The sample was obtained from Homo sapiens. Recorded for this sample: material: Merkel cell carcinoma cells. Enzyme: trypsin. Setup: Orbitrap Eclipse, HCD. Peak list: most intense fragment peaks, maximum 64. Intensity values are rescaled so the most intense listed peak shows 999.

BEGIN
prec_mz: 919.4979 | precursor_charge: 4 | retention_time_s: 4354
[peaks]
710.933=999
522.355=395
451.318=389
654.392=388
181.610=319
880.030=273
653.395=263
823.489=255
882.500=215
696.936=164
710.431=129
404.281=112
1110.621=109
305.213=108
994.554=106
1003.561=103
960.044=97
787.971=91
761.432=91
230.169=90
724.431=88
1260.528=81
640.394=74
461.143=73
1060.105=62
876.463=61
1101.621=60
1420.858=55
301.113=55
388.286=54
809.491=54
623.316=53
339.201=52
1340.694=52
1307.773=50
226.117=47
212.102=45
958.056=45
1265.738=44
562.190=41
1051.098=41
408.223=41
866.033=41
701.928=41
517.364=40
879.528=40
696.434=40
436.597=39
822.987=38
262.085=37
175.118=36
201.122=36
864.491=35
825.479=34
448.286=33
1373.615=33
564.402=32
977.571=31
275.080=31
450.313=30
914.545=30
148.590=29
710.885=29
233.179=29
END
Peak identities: 710.933 [b7++] | 522.355 [y2] | 451.318 [y1] | 654.392 [b6++] | 880.030 [b11++] | 653.395 [y3] | 823.489 [b10++] | 882.500 [y6] | 404.281 [b1] | 305.213 [cleaved tag] | 994.554 [b13-H2O++] | 1003.561 [b13++] | 960.044 [b12++] | 787.971 [b9++] | 761.432 [b4] | 724.431 [y4] | 1060.105 [b14++] | 1101.621 [b15-H2O++] | 1420.858 [b7] | 301.113 [int GGAD] | 339.201 [int LPGA] | 1340.694 [b20++] | 1307.773 [b6] | 226.117 [int PGA] | 1051.098 [b14-H2O++] | 701.928 [b7-H2O++] | 517.364 [b2] | 262.085 [int TC(+57.02)] | 201.122 [int SL] | 864.491 [y6-H2O] | 825.479 [y5] | 977.571 [y7-H2O] | 275.080 [int C(+57.02)GG]
Peptide call: (+304.21)-VLEDNK(+304.21)LPGAIC(+57.02)SLTC(+57.02)GGADIGTAMAK(+304.21), 99%
Modified residues: a TMTpro tag on the N-terminus, a TMTpro tag on K6, carbamidomethylation on C12, carbamidomethylation on C16 and a TMTpro tag on K27
Precursor error: -1.0 ppm
Bonds covered: 18 of 26
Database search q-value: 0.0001
Protein: Alpha-aminoadipic semialdehyde dehydrogenase (ALDH7A1, P49419)
Protein positions: 237-263
Taxon: Homo sapiens
Neutral mass: 3673.962 Da